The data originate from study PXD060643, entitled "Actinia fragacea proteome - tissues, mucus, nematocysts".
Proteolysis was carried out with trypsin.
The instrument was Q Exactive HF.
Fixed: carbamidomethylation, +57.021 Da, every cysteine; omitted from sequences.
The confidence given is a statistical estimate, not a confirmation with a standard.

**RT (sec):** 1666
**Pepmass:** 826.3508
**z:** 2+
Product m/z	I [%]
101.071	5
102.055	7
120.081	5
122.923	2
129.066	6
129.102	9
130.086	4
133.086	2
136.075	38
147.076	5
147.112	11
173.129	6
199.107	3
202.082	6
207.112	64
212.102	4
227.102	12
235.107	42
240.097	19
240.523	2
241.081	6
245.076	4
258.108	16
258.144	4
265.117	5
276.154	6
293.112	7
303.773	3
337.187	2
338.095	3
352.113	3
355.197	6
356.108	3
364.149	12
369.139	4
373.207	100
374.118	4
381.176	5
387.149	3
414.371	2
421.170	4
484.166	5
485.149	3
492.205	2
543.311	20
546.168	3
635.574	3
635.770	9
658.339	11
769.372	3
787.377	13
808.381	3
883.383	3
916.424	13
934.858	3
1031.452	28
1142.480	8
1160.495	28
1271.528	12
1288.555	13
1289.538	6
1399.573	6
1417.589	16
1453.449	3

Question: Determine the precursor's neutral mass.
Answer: The value is 1650.687 Da, the product of (m/z − 1.00728) and 2.

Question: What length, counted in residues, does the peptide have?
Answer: The peptide has 14 residues.

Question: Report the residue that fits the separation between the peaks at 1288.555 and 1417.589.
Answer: For a gap of 129.034, the match is glutamate (E), with residue mass 129.043.

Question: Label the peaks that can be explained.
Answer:
147.112  y1
276.154  y2
373.207  y3
543.311  y5
658.339  y6
787.377  y7
916.424  y8
1031.452  y9
1160.495  y10
1288.555  y11
1417.589  y12
235.107  b2
364.149  b3
492.205  b4
129.102  y1-H2O
130.086  y1-NH3
258.144  y2-H2O
355.197  y3-H2O
769.372  y7-H2O
1142.480  y10-H2O
1271.528  y11-NH3
635.770  y11-H2O^2+
1399.573  y12-H2O
207.112  a2
199.107  internal PE-CO
227.102  internal PE
240.097  internal EQ-H2O
245.076  internal ED
258.108  internal EQ
265.117  internal YE-CO
293.112  internal YE
356.108  internal EDE-H2O
369.139  internal EQE-H2O
374.118  internal EDE
387.149  internal EQE
421.170  internal YEQ
101.071  imm(Q)
102.055  imm(E)
136.075  imm(Y)

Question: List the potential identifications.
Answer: AYEQEDEEDGLPEK
Posterior probability: 99%

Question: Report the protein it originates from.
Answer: Paraspeckle component 1-like (LOC116289899, A0A6P8H8D3, Actinia tenebrosa), residues 227 to 240.

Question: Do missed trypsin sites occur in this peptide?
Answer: None present.